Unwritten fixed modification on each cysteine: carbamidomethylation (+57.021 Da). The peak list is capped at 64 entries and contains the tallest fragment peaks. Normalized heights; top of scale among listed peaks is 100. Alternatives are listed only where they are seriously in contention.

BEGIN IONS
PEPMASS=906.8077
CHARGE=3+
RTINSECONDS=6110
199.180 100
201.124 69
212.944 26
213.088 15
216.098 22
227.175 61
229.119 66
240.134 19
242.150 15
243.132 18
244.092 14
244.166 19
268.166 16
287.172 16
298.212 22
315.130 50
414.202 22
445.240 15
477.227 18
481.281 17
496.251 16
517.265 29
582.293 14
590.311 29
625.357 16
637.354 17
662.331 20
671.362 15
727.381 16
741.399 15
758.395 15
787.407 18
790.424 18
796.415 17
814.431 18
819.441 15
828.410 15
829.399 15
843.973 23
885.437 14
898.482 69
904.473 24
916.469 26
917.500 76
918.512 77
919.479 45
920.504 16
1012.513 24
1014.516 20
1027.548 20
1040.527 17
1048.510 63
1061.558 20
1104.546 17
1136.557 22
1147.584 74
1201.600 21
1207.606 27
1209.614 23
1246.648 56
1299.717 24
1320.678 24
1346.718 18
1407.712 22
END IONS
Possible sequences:
1) ANEVLQNFLQSQVVVEESILQSDK with an M+1 precursor | probable, 90%
Mods: none | Monoisotopic mass: 2716.3919 Da | Matched intensity: 25% | Source protein: Guanylate-binding protein 4 (GBP4, Q96PP9) | Neutral mass: 2717.401 Da (M+1 peak) | Order not fixed by the main ion series: A1-E3, L5-F8, L9-V13, S18-I19, Q21-K24
What each peak is:
* 1147.584 = y10
* 1048.510 = y9
* 1246.648 = y11
* 315.130 = b3
* 919.479 = y8
* 590.311 = y5
* 916.469 = b8
* 1012.513 = b9-NH3
* 298.212 = internal VVV
* 414.202 = b4
* 790.424 = y7
* 477.227 = y4

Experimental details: Source organism: Homo sapiens. enzyme=trypsin. How were the ions fragmented? By HCD.